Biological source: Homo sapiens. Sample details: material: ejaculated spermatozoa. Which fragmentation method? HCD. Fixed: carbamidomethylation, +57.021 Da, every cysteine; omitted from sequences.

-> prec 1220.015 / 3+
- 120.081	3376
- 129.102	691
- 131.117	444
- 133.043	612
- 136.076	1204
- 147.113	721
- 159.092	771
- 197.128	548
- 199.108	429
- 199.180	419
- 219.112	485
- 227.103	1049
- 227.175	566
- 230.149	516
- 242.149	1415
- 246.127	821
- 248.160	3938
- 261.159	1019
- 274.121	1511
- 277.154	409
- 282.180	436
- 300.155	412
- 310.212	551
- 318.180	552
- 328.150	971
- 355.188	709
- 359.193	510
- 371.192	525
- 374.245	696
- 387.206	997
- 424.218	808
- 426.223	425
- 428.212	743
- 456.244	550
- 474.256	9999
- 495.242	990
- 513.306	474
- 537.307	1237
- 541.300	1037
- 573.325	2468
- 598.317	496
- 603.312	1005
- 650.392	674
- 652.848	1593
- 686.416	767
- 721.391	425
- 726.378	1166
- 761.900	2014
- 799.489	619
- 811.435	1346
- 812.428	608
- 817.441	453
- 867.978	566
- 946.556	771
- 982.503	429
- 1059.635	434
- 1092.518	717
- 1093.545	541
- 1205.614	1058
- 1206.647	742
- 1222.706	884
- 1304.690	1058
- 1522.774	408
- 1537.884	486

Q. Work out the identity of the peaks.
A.
120.08 → Imm-F
129.10 → y1-H2O
133.04 → Imm-C(cam)
136.08 → Imm-Y
147.11 → y1
197.13 → int. VP
199.11 → int. PE-CO
199.18 → int. LL-CO
219.11 → int. FA
227.10 → int. PE
227.18 → int. LL
230.15 → y2-H2O
242.15 → b2
246.13 → int. IC-CO
248.16 → y2
261.16 → int. FI
274.12 → int. IC
277.15 → int. IY
300.16 → int. EGL
310.21 → int. IVP
318.18 → int. VFA
328.15 → int. PET
359.19 → y3-H2O
371.19 → b3
374.25 → int. IFL
387.21 → int. ICL
428.21 → b4
456.24 → y4-H2O
474.26 → y4
537.31 → int. IYIF
541.30 → b5
573.33 → y5
598.32 → b6
686.42 → y6
799.49 → y7
946.56 → y8
1059.64 → y9
1092.52 → b10
1205.61 → b11
1222.71 → y10
1304.69 → b12
1522.77 → b14
1537.88 → y13

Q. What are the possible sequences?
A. IQEGLGPYSFIVFAVICLLTTIYIFLIVPETK - near certain

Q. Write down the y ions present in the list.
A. y1, y2, y4, y5, y6, y7, y8, y9, y10 and y13.

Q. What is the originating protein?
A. Solute carrier family 2, facilitated glucose transporter member 5 (SLC2A5, P22732), residues 433 to 464.

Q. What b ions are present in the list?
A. b2, b3, b4, b5, b6, b10, b11, b12 and b14.

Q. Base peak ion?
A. The signal at m/z 474.256 is annotated y4: the last 4 residues (PETK), charge 1+.